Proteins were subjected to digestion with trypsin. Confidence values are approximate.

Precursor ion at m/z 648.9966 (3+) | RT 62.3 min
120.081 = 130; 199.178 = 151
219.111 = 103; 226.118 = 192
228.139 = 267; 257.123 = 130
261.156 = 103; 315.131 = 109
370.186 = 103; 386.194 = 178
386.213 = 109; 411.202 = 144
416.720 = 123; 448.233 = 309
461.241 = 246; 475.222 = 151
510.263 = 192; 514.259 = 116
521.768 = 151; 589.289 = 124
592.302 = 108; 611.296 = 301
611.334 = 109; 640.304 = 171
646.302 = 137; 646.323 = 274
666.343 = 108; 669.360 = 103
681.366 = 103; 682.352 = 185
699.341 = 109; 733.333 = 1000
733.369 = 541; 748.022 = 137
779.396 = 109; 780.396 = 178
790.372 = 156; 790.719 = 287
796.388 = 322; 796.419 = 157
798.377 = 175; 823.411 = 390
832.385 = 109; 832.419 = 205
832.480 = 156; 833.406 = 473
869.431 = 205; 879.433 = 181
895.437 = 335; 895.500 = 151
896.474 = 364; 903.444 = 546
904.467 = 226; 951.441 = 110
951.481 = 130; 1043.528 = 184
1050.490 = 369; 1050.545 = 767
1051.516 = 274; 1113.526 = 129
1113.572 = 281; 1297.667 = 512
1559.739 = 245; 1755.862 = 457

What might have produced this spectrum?
VQASPQANVFAVSGQAENK, very high

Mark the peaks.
{"y2": 261.16, "y4": 461.24, "y5": 589.29, "y6": 646.32, "y7": 733.33, "y8": 832.42, "y8^2+": 416.72, "y9": 903.44, "y15^2+": 780.40, "b7": 682.35, "b8": 796.39, "b11": 1113.57, "int GQA": 257.12, "int AEN": 315.13, "int PQAN": 411.20, "imm. F": 120.08}

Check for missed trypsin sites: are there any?
There are none.

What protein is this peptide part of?
Transcription factor BTF3 (D915_010663, A0A4E0QZB0), residues 77 to 95.

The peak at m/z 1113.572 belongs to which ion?
It is b11 at m/z 1113.572: the first 11 residues (VQASPQANVFA), charge 1+.